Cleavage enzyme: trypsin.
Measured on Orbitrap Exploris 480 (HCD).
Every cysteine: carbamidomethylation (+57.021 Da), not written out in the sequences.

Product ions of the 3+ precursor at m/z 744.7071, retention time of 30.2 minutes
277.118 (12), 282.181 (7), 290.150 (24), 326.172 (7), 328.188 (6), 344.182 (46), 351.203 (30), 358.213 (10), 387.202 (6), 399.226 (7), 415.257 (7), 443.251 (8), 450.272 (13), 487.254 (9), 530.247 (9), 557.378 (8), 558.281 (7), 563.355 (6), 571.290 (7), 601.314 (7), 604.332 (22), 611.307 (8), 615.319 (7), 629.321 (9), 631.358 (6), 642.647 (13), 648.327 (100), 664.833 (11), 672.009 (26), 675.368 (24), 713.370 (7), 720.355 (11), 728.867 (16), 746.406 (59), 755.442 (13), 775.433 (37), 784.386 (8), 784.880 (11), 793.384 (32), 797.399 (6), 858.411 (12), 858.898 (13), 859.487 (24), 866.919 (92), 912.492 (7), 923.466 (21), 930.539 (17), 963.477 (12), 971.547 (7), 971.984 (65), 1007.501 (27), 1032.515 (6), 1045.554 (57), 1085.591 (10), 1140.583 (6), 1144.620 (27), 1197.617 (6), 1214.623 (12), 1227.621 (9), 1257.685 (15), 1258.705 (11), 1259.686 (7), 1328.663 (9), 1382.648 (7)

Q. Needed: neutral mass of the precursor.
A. In daltons, 2231.099, from (m/z − 1.00728) × 3.

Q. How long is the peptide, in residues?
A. It contains 20 residues.

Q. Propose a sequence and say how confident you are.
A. AFAPIFEQTSNNHPDIVFGK
Reliability: very strong, 99%

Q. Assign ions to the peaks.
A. 277.118 = int(FE), 282.181 = y(5)^2+, 290.150 = b(3), 326.172 = int(PDI), 328.188 = int(DIV), 351.203 = y(3), 358.213 = int(PIF), 387.202 = b(4), 450.272 = y(4), 487.254 = int(PIFE), 563.355 = y(5), 648.327 = y(17)^3+, 664.833 = y(12)^2+, 672.009 = y(18)^3+, 720.355 = y(13)-NH3^2+, 728.867 = y(13)^2+, 775.433 = y(7), 784.386 = y(14)-H2O^2+, 784.880 = y(14)-NH3^2+, 793.384 = y(14)^2+, 858.411 = y(15)-NH3^2+, 866.919 = y(15)^2+, 912.492 = y(8), 923.466 = y(16)^2+, 963.477 = y(17)-NH3^2+, 971.984 = y(17)^2+, 1007.501 = y(18)^2+, 1140.583 = y(10), 1227.621 = y(11), 1328.663 = y(12)